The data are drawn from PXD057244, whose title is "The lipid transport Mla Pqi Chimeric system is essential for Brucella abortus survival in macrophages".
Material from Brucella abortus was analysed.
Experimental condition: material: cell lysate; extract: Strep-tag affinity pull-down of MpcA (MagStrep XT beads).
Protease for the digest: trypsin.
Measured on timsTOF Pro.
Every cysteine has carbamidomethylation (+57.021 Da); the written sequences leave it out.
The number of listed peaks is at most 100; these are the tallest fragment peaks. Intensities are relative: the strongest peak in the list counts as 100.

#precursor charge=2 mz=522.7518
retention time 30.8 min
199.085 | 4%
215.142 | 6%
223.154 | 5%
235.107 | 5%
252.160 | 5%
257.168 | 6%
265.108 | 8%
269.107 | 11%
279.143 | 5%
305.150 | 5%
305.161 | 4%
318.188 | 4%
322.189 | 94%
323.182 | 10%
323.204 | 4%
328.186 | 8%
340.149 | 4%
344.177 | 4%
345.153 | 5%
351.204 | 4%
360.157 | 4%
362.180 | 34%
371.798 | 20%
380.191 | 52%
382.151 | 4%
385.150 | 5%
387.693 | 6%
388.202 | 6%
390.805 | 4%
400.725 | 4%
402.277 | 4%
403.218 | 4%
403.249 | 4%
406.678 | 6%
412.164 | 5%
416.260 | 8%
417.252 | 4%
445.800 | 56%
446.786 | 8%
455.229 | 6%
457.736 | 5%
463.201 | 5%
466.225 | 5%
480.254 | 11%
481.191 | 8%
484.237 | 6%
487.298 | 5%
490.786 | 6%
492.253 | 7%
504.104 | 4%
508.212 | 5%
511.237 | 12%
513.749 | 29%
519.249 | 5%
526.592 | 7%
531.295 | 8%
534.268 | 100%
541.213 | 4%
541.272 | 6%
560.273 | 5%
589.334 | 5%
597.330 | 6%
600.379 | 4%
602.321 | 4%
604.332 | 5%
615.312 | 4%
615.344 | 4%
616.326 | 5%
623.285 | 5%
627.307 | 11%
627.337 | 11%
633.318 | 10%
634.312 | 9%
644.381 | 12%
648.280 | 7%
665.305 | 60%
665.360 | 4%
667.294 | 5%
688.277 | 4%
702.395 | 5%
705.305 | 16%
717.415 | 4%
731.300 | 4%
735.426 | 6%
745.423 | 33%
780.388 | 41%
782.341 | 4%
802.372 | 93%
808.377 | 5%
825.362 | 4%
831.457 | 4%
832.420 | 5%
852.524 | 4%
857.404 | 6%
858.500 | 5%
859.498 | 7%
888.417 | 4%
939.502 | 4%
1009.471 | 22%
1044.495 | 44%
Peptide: ELHMPDFR
Posterior probability: 99%
PTMs: none | Matched intensity: 49% | Cleavages seen: 4 of 7 | Species: Brucella abortus | Measured neutral mass: 1043.489 Da
Interpreted peaks:
  215.142 a(2)
  269.107 int. HM
  305.161 y(2)-NH3
  322.189 y(2)
  360.157 int. PDF
  362.180 b(3)-H2O
  380.191 b(3)
  481.191 int. HMPD
  511.237 b(4)
  513.749 prec-H2O++
  534.268 y(4)
  648.280 y(5)-NH3
  665.305 y(5)
  705.305 b(6)-H2O
  802.372 y(6)
  1044.495 prec